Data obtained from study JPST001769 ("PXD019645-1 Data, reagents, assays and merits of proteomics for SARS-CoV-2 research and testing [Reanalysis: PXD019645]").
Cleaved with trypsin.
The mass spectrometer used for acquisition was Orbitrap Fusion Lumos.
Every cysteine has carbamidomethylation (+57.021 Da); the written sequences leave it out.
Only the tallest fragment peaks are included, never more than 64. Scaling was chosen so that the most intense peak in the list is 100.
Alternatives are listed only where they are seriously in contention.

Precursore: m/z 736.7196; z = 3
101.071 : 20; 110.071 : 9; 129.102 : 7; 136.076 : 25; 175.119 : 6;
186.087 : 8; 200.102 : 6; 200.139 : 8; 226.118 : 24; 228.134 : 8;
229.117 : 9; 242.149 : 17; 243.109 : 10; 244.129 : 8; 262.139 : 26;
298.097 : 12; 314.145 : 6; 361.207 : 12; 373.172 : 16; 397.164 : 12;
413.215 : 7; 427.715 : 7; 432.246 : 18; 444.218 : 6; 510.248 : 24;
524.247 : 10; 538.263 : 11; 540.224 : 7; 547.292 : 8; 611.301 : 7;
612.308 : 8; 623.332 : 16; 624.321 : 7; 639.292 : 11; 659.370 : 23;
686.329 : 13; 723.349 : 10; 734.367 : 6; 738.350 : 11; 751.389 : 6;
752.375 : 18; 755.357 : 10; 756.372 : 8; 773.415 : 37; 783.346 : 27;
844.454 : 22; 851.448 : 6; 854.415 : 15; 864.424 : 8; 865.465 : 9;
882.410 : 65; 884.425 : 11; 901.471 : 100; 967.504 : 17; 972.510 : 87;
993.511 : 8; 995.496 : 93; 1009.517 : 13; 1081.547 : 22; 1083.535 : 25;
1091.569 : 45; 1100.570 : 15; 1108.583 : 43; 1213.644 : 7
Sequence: GSVEICHVLLQAGANINAVDK
Confidence: confident, 99%
Runners-up: none found
Formula: C94H158N28O31S
Share of listed intensity explained: 72%
Backbone bonds with an ion: 14 of 20
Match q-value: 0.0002
Neutral mass: 2207.137 Da
Order not shown by the fragments: G1-V3, I5-H7, I16-N17, D20-K21
Peaks accounted for:
mz,ion
101.071,imm. Q
110.071,imm. H
129.102,y1-H2O
186.087,int AN
200.102,int QA
200.139,int NI-CO
226.118,b3-H2O
228.134,int NI
229.117,int VE
242.149,int LQ
243.109,int GAN
244.129,b3
262.139,y2
298.097,int CH
314.145,int AGAN
361.207,y3
373.172,b4
397.164,int CHV
413.215,int ANIN
432.246,y4
510.248,int ICHV
540.224,int EICH
659.370,y6
773.415,y7
783.346,b7
844.454,y8
854.415,a8
882.410,b8
901.471,y9
967.504,a9
972.510,y10
995.496,b9
1083.535,y11-NH3
1100.570,y11
1108.583,b10
1213.644,y12